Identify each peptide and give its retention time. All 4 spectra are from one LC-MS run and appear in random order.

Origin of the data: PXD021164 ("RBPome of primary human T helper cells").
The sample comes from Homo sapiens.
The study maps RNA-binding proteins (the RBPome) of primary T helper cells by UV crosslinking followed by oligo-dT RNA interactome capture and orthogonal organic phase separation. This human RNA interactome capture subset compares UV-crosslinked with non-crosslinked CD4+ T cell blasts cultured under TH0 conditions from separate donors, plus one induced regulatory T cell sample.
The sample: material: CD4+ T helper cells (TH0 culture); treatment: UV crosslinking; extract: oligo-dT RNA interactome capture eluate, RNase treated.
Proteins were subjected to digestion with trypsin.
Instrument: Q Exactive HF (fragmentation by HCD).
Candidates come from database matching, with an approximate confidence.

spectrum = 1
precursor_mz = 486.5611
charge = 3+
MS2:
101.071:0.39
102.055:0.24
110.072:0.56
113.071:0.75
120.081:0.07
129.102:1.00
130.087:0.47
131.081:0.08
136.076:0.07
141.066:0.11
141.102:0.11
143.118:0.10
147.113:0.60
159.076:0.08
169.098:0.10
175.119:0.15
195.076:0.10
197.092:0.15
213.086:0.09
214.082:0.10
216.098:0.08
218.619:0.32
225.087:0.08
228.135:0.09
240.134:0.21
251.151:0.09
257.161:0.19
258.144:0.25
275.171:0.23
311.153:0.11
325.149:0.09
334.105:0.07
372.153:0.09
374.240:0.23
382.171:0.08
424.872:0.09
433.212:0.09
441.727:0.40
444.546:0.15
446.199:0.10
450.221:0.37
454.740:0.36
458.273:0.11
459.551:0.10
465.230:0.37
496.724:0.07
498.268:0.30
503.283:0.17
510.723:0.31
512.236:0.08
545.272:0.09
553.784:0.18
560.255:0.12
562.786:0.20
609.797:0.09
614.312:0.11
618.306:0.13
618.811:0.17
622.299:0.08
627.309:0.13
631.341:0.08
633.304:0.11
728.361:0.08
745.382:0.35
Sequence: [Carbamidomethyl]-M[Oxidation]EELHNQEVQK, strong or M[Oxidation]E[Carbamidomethyl]ELHNQEVQK, very weak
Assignments (top candidate): 101.07: immonium Q | 102.06: immonium E | 110.07: immonium H | 129.10: y1-H2O+ | 130.09: y1-NH3+ | 147.11: y1+ | 257.16: y2-H2O+ | 258.14: y2-NH3+ | 275.17: y2+ | 334.11: b2+ | 372.15: int NQE | 374.24: y3+ | 433.21: y7-NH3++ | 441.73: y7++ | 465.23: prec-CH4SO+++ | 498.27: y8++ | 503.28: y4+ | 512.24: b4-CH4SO+ | 553.78: y9-H2O++ | 562.79: y9++ | 614.31: y5-NH3+ | 618.31: y10-H2O++ | 618.81: y10-H2O++ 13C | 627.31: y10++ | 631.34: y5+ | 728.36: y6-NH3+ | 745.38: y6+
Recorded at 26.7 min

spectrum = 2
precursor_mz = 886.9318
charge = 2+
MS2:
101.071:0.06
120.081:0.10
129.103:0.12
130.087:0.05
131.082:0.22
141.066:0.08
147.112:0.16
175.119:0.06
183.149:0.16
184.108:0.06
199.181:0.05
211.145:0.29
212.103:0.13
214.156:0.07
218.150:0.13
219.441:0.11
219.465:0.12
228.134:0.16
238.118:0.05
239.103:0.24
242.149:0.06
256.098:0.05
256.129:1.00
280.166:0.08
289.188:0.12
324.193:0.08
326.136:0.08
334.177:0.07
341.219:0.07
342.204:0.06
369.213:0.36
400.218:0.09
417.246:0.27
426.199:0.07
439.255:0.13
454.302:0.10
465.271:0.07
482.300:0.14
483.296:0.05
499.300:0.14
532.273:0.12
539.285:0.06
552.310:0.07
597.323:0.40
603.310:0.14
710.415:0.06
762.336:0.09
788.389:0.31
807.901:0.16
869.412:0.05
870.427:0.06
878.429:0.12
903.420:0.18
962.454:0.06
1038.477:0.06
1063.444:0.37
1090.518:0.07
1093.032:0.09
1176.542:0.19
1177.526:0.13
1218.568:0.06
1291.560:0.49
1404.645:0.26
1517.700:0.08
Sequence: [Carbamidomethyl]-TPLIDLC[Carbamidomethyl]DGQADQAAK, strong
Assignments: 101.07: immonium Q | 129.10: y1-H2O+ | 130.09: y1-NH3+ | 131.08: a1+ | 147.11: y1+ | 183.15: int PL-CO | 211.15: int PL | 218.15: y2+ | 228.13: a2+ | 238.12: b2-H2O+ | 256.13: b2+ | 289.19: y3+ | 341.22: a3+ | 342.20: int LID | 369.21: b3+ | 400.22: y4-NH3+ | 417.25: y4+ | 439.26: int PLID | 454.30: a4+ | 482.30: b4+ | 532.27: y5+ | 597.32: b5+ | 603.31: y6+ | 710.42: b6+ | 788.39: y8+ | 807.90: y15++ | 870.43: b7+ | 903.42: y9+ | 1063.44: y10+ | 1176.54: y11+ | 1291.56: y12+ | 1404.65: y13+
Recorded at 79.3 min

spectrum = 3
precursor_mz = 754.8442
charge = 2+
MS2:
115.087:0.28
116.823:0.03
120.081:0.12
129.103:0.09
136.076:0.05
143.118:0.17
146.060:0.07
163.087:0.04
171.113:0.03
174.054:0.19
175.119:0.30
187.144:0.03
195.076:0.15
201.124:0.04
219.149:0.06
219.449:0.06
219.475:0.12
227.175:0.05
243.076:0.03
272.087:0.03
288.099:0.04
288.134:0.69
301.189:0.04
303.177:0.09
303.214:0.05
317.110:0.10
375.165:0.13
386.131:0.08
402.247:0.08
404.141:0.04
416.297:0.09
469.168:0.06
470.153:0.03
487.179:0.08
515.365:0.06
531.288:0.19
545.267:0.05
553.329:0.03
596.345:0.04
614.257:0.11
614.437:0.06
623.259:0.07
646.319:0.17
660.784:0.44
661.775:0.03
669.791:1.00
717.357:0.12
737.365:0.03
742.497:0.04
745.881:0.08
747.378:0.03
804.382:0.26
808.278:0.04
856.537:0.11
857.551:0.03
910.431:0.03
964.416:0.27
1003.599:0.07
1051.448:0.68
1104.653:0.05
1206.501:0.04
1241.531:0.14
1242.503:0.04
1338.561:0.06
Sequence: GLPW[Trp->Kynurenin]SC[Carbamidomethyl]SADEVQR, strong
Assignments: 143.12: a2+ | 171.11: b2+ | 175.12: y1+ | 288.13: int PW[Trp->Kynurenin] | 303.18: y2+ | 375.17: int PW[Trp->Kynurenin]S | 402.25: y3+ | 531.29: y4+ | 545.27: b5+ | 646.32: y5+ | 660.78: y11-H2O++ | 669.79: y11++ | 717.36: y6+ | 804.38: y7+ | 964.42: y8+ | 1051.45: y9+ | 1206.50: b11+ | 1241.53: y10+ | 1338.56: y11+
Recorded at 75.6 min

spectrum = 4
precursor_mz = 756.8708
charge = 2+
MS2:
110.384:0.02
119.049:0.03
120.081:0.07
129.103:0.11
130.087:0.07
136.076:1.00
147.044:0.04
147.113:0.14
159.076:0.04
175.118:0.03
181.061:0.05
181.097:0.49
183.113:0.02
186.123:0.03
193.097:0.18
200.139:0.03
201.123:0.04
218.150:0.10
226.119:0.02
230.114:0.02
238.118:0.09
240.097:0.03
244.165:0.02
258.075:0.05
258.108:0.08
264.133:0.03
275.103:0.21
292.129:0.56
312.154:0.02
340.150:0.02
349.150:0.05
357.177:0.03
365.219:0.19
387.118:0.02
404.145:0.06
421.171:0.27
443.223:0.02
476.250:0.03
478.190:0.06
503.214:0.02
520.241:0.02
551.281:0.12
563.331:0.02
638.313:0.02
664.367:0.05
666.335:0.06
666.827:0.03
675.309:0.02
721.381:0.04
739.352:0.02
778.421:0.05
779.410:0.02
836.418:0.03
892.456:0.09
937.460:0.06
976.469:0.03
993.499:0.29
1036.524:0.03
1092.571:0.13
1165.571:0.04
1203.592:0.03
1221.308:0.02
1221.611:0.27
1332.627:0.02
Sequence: YQEVTNNLE[Carbamidomethyl]FAK, strong
Assignments: 120.08: immonium F | 129.10: y1-H2O+ | 130.09: y1-NH3+ | 136.08: immonium Y | 147.11: y1+ | 200.14: y2-H2O+ | 201.12: y2-NH3+ | 218.15: y2+ | 230.11: int QE-CO | 240.10: int QE-H2O | 258.11: int QE | 264.13: a2+ | 275.10: b2-NH3+ | 292.13: b2+ | 357.18: int QEV | 365.22: y3+ | 404.15: b3-NH3+ | 421.17: b3+ | 443.22: int TNNL | 503.21: b4-NH3+ | 520.24: b4+ | 551.28: y4+ | 664.37: y5+ | 666.34: y11-H2O++ | 666.83: y11-NH3++ | 892.46: y7+ | 976.47: y8-NH3+ | 993.50: y8+ | 1092.57: y9+ | 1203.59: y10-H2O+ | 1221.61: y10+
Recorded at 72.5 min